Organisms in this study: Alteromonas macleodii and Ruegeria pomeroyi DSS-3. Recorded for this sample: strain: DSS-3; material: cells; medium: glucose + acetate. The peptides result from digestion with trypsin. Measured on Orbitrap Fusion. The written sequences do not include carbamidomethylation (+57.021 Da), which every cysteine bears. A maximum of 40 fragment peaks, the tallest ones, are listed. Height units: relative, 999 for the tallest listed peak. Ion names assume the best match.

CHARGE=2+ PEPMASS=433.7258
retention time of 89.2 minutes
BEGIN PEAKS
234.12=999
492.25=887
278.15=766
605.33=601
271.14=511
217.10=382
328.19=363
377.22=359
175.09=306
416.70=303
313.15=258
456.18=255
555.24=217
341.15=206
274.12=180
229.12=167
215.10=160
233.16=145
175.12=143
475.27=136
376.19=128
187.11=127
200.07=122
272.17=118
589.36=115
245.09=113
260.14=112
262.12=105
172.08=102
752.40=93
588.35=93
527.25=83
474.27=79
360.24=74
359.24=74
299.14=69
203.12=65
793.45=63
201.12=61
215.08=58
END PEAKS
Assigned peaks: 278.15: y2 +MK; 377.22: y3 +V; 492.25: y4 +D; 605.33: y5 +L; 752.40: y6 +F; 262.12: b2 +NF; 260.14: y2-H2O; 245.09: b2-NH3; 234.12: a2; 187.11: internal DV-CO; 201.12: internal LD-CO; 215.10: internal DV; 229.12: internal LD; 328.19: internal LDV; 376.19: internal FLD
Assignment: NFLDVMK, very strong, 99%
Modified residues: none | Molecular formula: C39H63N9O11S | Precursor mass error: +0.3 ppm | Source protein: Anthranilate synthase component II (trpG, Q5LRH9) | Location: 184-190 | Taxon: Ruegeria pomeroyi | Precursor neutral mass: 865.437 Da